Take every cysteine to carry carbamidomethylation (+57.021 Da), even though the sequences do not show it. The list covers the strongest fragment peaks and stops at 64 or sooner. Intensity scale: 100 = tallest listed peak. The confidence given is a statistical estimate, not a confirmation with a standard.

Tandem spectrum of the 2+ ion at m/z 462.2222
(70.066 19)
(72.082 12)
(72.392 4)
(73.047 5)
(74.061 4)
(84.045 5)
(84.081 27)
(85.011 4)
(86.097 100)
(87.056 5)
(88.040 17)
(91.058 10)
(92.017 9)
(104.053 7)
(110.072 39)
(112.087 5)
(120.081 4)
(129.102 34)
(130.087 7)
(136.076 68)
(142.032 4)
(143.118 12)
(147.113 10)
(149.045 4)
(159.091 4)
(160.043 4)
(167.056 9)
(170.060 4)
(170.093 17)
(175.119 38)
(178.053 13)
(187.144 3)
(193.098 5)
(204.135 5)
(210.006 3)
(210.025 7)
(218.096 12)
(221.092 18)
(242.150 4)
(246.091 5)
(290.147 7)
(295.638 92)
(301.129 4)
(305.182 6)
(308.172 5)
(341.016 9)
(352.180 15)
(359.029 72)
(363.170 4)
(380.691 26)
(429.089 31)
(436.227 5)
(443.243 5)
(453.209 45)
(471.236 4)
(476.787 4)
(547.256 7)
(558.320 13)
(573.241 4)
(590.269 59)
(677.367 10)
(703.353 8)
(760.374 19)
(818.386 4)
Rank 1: YGIHYDR (confidence 99%)
Modified residues: none | Theoretical neutral mass: 922.4297 Da | Precursor error: +0.1 ppm | Backbone bonds with an ion: 6 of 6 | Order not shown by the fragments: none
Explained peaks:
  86.097 imm(L/I)
  88.040 imm(D)
  110.072 imm(H)
  112.087 imm(R-NH3)
  136.076 imm(Y)
  175.119 y1
  193.098 a2
  221.092 b2
  290.147 y2
  295.638 y4++
  301.129 internal-HY
  308.172 internal-GIH
  352.180 y5++
  380.691 y6++
  443.243 a4
  453.209 y3
  471.236 b4
  573.241 y4-NH3
  590.269 y4
  703.353 y5
  760.374 y6

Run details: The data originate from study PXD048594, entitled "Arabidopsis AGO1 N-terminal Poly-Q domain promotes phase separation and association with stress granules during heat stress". The sample derives from Arabidopsis thaliana. Recorded for this sample: material: seedlings, GFP immunoprecipitate. The proteins underwent trypsin digestion. The mass spectrometer was Q Exactive Plus.